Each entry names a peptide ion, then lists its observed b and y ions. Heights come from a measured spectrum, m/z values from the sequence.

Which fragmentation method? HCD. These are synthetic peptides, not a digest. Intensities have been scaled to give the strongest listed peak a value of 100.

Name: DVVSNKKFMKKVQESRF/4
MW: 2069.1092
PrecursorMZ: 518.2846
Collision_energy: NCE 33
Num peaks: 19
166.086 25 y(1)
215.103 20 b(2)
409.219 5 y(3)
433.901 2 y(10)^3+
447.246 7 y(7)^2+
511.293 3 y(8)^2+
538.262 5 y(4)
557.312 8 y(13)^3+
576.813 5 y(9)^2+
586.322 47 y(14)^3+
619.345 100 y(15)^3+
650.348 12 y(10)^2+
666.321 12 y(5)
714.395 10 y(11)^2+
765.389 10 y(6)
778.443 5 y(12)^2+
835.464 3 y(13)^2+
878.980 3 y(14)^2+
893.484 3 y(7)

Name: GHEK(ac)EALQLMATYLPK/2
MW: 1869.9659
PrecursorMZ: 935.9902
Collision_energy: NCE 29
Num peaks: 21
147.113 18 y(1)
195.088 60 b(2)
244.166 100 y(2)
324.130 33 b(3)
357.250 22 y(3)
494.236 36 b(4)
524.775 17 b(9)^2+
590.295 6 b(10)^2+
621.361 7 y(5)
623.278 31 b(5)
692.398 9 y(6)
694.315 25 b(6)
807.400 23 b(7)
823.438 10 y(7)
935.458 9 b(8)
1048.542 22 b(9)
1064.581 9 y(9)
1177.665 8 y(10)
1179.583 9 b(10)
1248.702 19 y(11)
1547.850 7 y(13)

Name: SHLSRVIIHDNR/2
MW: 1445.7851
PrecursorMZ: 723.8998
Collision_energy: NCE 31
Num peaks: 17
175.119 11 y(1)
225.098 11 b(2)
289.162 100 y(2)
338.182 7 b(3)
404.189 4 y(3)
541.248 4 y(4)
579.823 4 b(10)^2+
581.315 2 b(5)
611.854 3 y(10)^2+
654.332 4 y(5)
767.416 3 y(6)
793.468 4 b(7)
866.484 5 y(7)
906.552 5 b(8)
1043.611 4 b(9)
1158.638 75 b(10)
1272.681 6 b(11)

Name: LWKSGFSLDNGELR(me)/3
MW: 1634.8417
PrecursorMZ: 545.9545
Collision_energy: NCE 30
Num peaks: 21
189.135 13 y(1)
300.171 18 b(2)
301.666 1 y(5)^2+
302.219 42 y(2)
403.713 2 b(7)^2+
415.722 1 y(7)^2+
431.261 8 y(3)
488.283 49 y(4)
517.769 4 b(9)^2+
602.326 66 y(5)
668.846 38 y(12)^2+
717.353 100 y(6)
719.388 8 b(6)
761.886 18 y(13)^2+
806.420 25 b(7)
830.437 13 y(7)
917.469 10 y(8)
919.504 4 b(8)
1034.531 7 b(9)
1121.559 4 y(10)
1208.591 14 y(11)

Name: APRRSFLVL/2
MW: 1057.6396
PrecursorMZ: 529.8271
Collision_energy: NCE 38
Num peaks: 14
132.102 62 y(1)
231.170 75 y(2)
241.153 25 b(4)^2+
284.669 50 b(5)^2+
325.198 6 b(3)
358.204 69 b(6)^2+
414.746 100 b(7)^2+
445.782 6 y(7)^2+
464.280 75 b(8)^2+
481.299 6 b(4)
494.309 31 y(8)^2+
715.400 19 b(6)
734.456 19 y(6)
828.484 19 b(7)